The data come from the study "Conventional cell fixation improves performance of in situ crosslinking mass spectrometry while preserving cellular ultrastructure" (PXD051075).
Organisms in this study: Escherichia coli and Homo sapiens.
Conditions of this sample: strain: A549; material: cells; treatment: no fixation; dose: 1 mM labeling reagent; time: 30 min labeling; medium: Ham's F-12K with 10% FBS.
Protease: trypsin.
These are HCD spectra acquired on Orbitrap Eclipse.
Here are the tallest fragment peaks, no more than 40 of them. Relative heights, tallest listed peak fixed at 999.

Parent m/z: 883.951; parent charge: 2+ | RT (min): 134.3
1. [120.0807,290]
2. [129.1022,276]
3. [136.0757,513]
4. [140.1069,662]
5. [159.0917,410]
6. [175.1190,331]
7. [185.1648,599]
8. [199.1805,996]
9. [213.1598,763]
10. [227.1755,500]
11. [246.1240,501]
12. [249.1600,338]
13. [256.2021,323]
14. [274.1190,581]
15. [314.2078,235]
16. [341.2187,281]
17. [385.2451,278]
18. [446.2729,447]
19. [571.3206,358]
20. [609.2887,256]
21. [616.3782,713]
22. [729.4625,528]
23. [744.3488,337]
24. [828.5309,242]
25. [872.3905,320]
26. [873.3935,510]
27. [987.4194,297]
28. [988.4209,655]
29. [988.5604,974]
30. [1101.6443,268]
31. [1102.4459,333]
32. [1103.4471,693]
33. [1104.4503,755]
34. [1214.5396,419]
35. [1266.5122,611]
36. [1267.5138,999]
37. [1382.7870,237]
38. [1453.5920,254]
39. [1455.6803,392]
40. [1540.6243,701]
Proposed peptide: VLVGK[Carbamidomethyl]NFEDVAFDEK 30% / VLVGKNFED[Carbamidomethyl]VAFDEK 5% / none of these 65%
Neutral mass: 1765.887 Da
Ions assigned (best match):
1. [120.0807,290] [imm. F]
2. [129.1022,276] [y1-H2O+]
3. [136.0757,513] [unknown]
4. [140.1069,662] [unknown]
5. [159.0917,410] [unknown]
6. [175.1190,331] [unknown]
7. [185.1648,599] [a2+]
8. [199.1805,996] [unknown]
9. [213.1598,763] [b2+]
10. [227.1755,500] [unknown]
11. [246.1240,501] [unknown]
12. [249.1600,338] [unknown]
13. [256.2021,323] [unknown]
14. [274.1190,581] [unknown]
15. [314.2078,235] [unknown]
16. [341.2187,281] [unknown]
17. [385.2451,278] [unknown]
18. [446.2729,447] [unknown]
19. [571.3206,358] [unknown]
20. [609.2887,256] [y5+]
21. [616.3782,713] [unknown]
22. [729.4625,528] [unknown]
23. [744.3488,337] [unknown]
24. [828.5309,242] [unknown]
25. [872.3905,320] [unknown]
26. [873.3935,510] [unknown]
27. [987.4194,297] [unknown]
28. [988.4209,655] [unknown]
29. [988.5604,974] [unknown]
30. [1101.6443,268] [unknown]
31. [1102.4459,333] [unknown]
32. [1103.4471,693] [unknown]
33. [1104.4503,755] [unknown]
34. [1214.5396,419] [unknown]
35. [1266.5122,611] [unknown]
36. [1267.5138,999] [unknown]
37. [1382.7870,237] [unknown]
38. [1453.5920,254] [unknown]
39. [1455.6803,392] [y12+]
40. [1540.6243,701] [unknown]